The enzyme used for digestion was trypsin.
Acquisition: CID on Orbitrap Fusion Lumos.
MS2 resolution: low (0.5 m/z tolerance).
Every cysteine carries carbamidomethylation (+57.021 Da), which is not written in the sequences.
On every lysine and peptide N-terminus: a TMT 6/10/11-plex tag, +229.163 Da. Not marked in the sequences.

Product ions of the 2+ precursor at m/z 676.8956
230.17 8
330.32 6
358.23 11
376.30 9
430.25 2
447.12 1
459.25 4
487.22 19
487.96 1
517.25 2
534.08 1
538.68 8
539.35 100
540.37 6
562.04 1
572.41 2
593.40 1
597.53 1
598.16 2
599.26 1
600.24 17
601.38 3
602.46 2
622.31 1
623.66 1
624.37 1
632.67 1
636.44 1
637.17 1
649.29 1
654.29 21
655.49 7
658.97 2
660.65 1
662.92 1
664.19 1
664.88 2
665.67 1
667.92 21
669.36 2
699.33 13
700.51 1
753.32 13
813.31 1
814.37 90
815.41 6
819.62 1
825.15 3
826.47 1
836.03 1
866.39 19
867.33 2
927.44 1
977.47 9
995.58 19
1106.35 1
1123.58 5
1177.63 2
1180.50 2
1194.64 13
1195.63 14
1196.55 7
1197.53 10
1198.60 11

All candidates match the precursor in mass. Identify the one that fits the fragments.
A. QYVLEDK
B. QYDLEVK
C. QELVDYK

Choice C (QELVDYK).

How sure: confident, 99%
Explained peaks: 330.32: a1; 358.23: b1; 376.30: y1; 459.25: a2; 487.22: b2; 539.35: y2; 540.37: y2 iso1; 600.24: b3; 601.38: b3 iso1; 654.29: y3; 667.92: p-H2O(2+); 699.33: b4; 700.51: b4 iso1; 753.32: y4; 814.37: b5; 815.41: b5 iso1; 866.39: y5; 867.33: y5 iso1; 977.47: b6; 995.58: y6